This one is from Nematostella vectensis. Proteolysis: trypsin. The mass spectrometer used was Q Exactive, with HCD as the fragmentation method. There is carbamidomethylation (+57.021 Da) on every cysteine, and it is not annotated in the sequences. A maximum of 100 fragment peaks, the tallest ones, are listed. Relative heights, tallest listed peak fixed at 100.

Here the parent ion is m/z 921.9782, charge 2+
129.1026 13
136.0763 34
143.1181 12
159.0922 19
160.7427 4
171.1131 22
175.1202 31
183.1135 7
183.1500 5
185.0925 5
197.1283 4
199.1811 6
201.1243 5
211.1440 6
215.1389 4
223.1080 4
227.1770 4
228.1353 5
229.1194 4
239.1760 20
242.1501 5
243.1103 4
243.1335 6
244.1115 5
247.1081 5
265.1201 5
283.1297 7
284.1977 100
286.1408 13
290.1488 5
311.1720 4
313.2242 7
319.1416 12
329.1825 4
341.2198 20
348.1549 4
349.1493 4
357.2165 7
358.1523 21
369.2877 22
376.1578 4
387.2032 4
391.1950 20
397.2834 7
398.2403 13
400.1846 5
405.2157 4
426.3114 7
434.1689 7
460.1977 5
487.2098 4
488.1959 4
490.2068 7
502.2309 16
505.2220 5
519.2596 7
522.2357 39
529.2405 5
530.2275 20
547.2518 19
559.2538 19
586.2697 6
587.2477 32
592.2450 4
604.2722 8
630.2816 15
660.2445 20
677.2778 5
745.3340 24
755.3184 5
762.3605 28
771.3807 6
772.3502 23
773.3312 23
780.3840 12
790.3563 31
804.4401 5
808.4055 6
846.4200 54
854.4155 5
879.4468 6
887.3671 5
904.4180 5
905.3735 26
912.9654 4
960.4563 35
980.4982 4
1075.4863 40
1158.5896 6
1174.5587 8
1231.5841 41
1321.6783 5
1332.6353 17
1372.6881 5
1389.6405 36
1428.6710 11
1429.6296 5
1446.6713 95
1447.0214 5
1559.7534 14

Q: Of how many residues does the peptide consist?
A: 18 residues long.

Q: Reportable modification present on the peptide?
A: No.

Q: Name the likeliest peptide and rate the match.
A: IGIIGGTGVDNPNIMTDR
Estimated probability: 0.99

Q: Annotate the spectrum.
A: [(143.12, "a2"), (171.11, "b2"), (175.12, "y1"), (199.18, "int II-CO"), (227.18, "int II"), (228.14, "int NI"), (284.20, "b3"), (290.15, "y2"), (329.18, "int IGGT"), (341.22, "int GIIG"), (369.29, "a4"), (391.20, "y3"), (397.28, "b4"), (522.24, "y4"), (529.24, "y9-H2O++"), (771.38, "y15-H2O++"), (780.38, "y15++"), (846.42, "y7"), (912.97, "prec-H2O++"), (960.46, "y8"), (980.50, "b11-NH3"), (1075.49, "y9"), (1174.56, "y10"), (1231.58, "y11"), (1332.64, "y12"), (1389.64, "y13"), (1428.67, "y14-H2O"), (1429.63, "y14-NH3"), (1446.67, "y14"), (1559.75, "y15")]

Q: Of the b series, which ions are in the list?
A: b2, b3 and b4.

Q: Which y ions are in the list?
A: y1, y2, y3, y4, y7, y8, y9, y10, y11, y12, y13, y14 and y15.